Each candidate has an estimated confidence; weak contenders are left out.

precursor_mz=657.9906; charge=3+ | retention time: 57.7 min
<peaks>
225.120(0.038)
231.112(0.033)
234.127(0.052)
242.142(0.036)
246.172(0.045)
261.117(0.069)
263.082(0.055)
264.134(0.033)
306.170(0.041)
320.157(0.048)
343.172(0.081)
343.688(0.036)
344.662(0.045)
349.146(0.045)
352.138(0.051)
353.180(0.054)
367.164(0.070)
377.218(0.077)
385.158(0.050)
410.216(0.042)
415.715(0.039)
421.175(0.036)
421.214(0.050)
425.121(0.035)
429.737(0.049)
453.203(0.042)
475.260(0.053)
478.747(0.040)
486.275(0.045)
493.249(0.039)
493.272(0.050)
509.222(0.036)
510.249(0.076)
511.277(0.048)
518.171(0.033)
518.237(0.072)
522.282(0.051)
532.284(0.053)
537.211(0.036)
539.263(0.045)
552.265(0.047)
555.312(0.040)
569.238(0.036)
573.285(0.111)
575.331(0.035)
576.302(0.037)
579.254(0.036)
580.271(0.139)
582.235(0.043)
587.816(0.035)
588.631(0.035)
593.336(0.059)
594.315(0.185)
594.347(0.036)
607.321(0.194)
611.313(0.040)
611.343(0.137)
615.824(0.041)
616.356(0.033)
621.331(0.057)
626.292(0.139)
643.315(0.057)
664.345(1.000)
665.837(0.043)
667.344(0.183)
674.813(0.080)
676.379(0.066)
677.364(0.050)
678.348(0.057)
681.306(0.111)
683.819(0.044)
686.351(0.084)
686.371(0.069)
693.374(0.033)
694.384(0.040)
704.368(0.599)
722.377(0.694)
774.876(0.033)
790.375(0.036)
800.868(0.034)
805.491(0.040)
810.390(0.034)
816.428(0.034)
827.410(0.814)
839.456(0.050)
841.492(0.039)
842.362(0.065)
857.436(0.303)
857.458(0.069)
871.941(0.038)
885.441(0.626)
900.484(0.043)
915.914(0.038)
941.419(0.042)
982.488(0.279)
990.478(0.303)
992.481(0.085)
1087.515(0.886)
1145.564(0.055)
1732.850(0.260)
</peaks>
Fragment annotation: 377.218 = y3 | 607.321 = y5 | 664.345 = y6 | 827.410 = y7 | 990.478 = y8 | 1087.515 = y9 | 493.272 = b4 | 594.315 = b5 | 722.377 = b6 | 885.441 = b7 | 982.488 = b8 | 1145.564 = b9 | 573.285 = b9^2 | 810.390 = y7-NH3 | 681.306 = y11-NH3^2 | 225.120 = b2-H2O | 475.260 = b4-H2O | 576.302 = b5-H2O | 704.368 = b6-H2O | 353.180 = b6-NH3^2 | 674.813 = b11-NH3^2 | 694.384 = a6 | 231.112 = internal-VM | 320.157 = internal-YGV | 580.271 = internal-PYYGV
Call: EILHTQYPYYGVMMVK
Confidence: confident
Not ruled out: none
Mods: none
Molecular formula: C92H138N20O24S2
Calculated mass: 1970.9634 Da
Precursor error: -6.8 ppm
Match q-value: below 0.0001
Precursor neutral mass: 1970.950 Da

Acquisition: Proteins were digested with trypsin.